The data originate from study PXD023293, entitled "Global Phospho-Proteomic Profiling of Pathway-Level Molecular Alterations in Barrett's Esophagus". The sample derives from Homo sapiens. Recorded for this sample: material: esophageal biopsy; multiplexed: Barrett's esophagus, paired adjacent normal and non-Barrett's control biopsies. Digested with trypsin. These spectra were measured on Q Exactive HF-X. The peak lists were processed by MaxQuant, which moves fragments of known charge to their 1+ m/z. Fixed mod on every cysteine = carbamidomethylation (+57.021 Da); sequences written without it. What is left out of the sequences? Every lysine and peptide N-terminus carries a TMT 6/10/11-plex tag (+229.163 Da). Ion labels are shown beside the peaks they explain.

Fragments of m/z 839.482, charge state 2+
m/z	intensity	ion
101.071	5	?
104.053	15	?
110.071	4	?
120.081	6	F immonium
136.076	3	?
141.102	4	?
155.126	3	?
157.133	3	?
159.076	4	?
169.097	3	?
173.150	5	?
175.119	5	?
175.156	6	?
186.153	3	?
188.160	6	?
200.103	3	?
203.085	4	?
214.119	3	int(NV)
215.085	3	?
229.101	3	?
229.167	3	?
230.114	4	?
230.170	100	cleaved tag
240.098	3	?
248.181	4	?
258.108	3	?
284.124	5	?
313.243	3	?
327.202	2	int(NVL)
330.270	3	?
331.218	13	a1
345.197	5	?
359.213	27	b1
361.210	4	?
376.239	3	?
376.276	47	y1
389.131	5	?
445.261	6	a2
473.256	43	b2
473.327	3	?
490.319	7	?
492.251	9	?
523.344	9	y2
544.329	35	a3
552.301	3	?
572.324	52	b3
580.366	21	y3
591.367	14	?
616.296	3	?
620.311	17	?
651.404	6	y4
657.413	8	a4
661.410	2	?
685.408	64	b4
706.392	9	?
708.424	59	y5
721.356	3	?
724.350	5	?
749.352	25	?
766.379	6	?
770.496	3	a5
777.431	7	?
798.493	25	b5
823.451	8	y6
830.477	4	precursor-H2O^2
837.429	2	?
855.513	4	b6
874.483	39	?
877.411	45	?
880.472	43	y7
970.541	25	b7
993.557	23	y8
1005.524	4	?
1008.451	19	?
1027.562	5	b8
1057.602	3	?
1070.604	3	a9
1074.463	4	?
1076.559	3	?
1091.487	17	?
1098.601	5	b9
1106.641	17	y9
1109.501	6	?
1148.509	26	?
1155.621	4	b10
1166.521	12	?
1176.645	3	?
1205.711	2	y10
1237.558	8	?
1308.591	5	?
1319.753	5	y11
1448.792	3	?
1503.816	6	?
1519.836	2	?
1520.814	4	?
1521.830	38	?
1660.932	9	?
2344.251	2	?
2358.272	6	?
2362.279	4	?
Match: ENVLIGDGAGFK
Confidence: 99%
Modified residues: only the fixed ones; Cleavages seen: 11 of 11; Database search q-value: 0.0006; Source protein: Medium-chain specific acyl-CoA dehydrogenase, mitochondrial (ACADM, P11310); Protein positions: 260-271; Taxon: Homo sapiens; Observed mass: 1676.949 Da; Residues whose order the peaks leave open: none